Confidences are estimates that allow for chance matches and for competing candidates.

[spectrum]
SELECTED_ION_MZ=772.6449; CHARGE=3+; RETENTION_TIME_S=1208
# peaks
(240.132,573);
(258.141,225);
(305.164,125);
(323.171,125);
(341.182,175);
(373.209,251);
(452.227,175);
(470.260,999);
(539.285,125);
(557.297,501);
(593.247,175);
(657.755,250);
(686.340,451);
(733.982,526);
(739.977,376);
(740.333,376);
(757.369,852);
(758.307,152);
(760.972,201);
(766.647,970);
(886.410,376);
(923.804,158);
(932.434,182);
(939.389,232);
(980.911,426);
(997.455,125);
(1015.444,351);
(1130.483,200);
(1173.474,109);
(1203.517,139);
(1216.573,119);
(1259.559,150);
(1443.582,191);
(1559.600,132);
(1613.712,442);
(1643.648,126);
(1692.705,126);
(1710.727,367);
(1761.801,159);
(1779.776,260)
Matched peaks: 470.260 [y4], 766.647 [precursor-H2O+++], 757.369 [y7], 240.132 [b2-H2O], 557.297 [y5], 686.340 [y6], 1613.712 [y14], 980.911 [y17-H3PO4++], 739.977 [precursor-H3PO4+++], 740.333 [y7-NH3], 886.410 [y8], 1015.444 [y9], 1779.776 [y16-H3PO4], 373.209 [y3], 939.389 [y16++], 258.141 [b2], 1130.483 [y10], 341.182 [b3-H3PO4], 539.285 [y5-H2O], 997.455 [y9-H2O]
Candidate: EKT[Phospho]PS[Phospho]PKEEDEEAESPPEK
ID confidence: 99%
Calculated mass: 2314.9131 Da | Error: -0.1 ppm | Bond coverage: 11 of 18 | Observed mass: 2314.913 Da

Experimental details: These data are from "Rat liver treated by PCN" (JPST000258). Source organism: Rattus rattus. Rats received repeated oral doses of the PXR agonist pregnenolone 16alpha-carbonitrile (PCN) for 7 days, and liver was analysed by transcriptomics, proteomics, phosphoproteomics and metabolomics to understand PXR roles in non-genotoxic signalling and energy homeostasis. Homogenate supernatant, membrane and cytosolic fractions were analysed. Liver subcellular fractionation (homogenate supernatant, membrane, cytosol); phosphopeptide enrichment; SWATH and data-dependent acquisition on a TripleTOF 5600. The sample: material: liver. Digest: trypsin. The instrument in this experiment was TripleTOF 5600.